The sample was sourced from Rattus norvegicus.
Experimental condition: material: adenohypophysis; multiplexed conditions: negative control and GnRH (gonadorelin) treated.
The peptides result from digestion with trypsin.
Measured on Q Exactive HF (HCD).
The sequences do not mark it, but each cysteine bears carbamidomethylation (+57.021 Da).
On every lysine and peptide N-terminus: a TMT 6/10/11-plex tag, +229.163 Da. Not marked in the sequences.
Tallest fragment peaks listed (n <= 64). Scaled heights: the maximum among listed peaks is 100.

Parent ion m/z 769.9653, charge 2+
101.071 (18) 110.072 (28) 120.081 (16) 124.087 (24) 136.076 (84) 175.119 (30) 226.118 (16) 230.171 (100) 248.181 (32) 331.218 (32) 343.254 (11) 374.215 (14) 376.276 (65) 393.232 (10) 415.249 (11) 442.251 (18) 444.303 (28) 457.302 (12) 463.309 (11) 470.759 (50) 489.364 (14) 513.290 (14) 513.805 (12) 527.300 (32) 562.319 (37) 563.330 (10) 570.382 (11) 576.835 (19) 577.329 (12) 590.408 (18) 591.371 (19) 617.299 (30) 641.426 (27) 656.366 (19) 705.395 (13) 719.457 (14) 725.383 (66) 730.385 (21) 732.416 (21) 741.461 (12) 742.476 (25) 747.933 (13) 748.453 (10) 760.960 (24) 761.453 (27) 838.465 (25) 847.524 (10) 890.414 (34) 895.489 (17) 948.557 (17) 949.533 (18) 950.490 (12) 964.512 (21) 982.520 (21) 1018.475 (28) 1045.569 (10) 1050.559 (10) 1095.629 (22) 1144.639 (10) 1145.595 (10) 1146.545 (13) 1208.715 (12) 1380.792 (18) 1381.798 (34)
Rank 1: TIFTQETLK [99%]
Modifications: only the fixed ones; Mass error: +2.5 ppm; Matched intensity: 32%; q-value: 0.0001; Taxon: Rattus norvegicus; Measured neutral mass: 1537.916 Da; Order not fixed by the main ion series: T4-Q5
Peaks accounted for:
| m/z | ion |
|---|---|
| 230.171 | intact tag |
| 376.276 | y1 |
| 331.218 | b1 |
| 444.303 | b2 |
| 761.453 | precursor-NH3++ |
| 760.960 | precursor-H2O++ |
| 1095.629 | y7 |
| 591.371 | b3 |
| 949.533 | b6 |
| 590.408 | y3 |
| 101.071 | imm(Q) |
| 948.557 | y6 |
| 120.081 | imm(F) |
| 719.457 | y4 |
| 489.364 | y2 |
| 1208.715 | y8 |
| 415.249 | y5-H2O++ |
| 1050.559 | b7 |